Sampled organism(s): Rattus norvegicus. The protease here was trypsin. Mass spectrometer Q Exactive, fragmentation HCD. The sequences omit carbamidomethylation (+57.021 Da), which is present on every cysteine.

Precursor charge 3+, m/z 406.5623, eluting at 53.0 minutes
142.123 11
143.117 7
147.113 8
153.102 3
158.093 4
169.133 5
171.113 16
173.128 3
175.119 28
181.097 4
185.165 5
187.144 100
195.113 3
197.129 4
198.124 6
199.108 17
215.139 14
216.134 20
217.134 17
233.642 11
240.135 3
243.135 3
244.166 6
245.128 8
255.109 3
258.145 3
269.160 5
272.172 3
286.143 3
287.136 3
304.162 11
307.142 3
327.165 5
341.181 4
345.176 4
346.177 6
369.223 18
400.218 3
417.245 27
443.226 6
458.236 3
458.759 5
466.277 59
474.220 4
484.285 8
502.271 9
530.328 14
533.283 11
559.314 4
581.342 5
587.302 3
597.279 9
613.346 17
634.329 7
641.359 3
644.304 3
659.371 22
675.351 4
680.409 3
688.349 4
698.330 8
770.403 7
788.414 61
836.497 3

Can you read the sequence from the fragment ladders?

For the precursor at m/z 406.5623 in charge state 3+, the neutral mass is 1216.665 Da.

y ladder from the C-terminus, baseline water + proton = 19.018:
y1 175.119: +156.101 = R
y2 304.162: +129.043 = E
y3 417.245: +113.083 = L/I
y4 530.328: +113.083 = L/I
y5 659.371: +129.043 = E
y6 788.414: +129.043 = E
Subtract the last y ion from the whole peptide (MH+): 429.26 = a gap, left open

Take a proton (1.007) as the start and read the b series from the N-terminus:
b2 215.139: +214.132 = a gap, perhaps L/I + T
b? 559.314: +344.175 = a gap, left open
b? 688.349: +129.035 = E

b 215.139 plus y 788.414 differs from the neutral mass plus two protons by 215.13 = a gap, perhaps K + S

Partial sequence: <gap 214.132><gap 215.13>EELLER. L is written for L/I.

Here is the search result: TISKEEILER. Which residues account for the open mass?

TI weighs 214.132, for the gap of 214.132.
SK weighs 215.127, for the gap of 215.13.
Whole peptide: calculated 1216.666 Da, measured 1216.665.

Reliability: confident
Fragment matches: {"a2": 187.14, "y6": 788.41, "y1": 175.12, "y3": 417.25, "y5": 659.37, "internal SK": 216.13, "y4": 530.33, "b2": 215.14, "y2": 304.16, "y8²⁺": 502.27, "y6-H2O": 770.40, "internal SK-H2O": 198.12, "internal SKE-H2O": 327.17, "y7²⁺": 458.76, "internal SKE": 345.18, "y1-NH3": 158.09, "internal SKEE": 474.22, "b5": 559.31, "b2-H2O": 197.13, "b6": 688.35, "internal EI": 243.14, "y2-NH3": 287.14, "y5-H2O": 641.36, "y3-NH3": 400.22, "internal KE-H2O": 240.14, "internal KE": 258.15}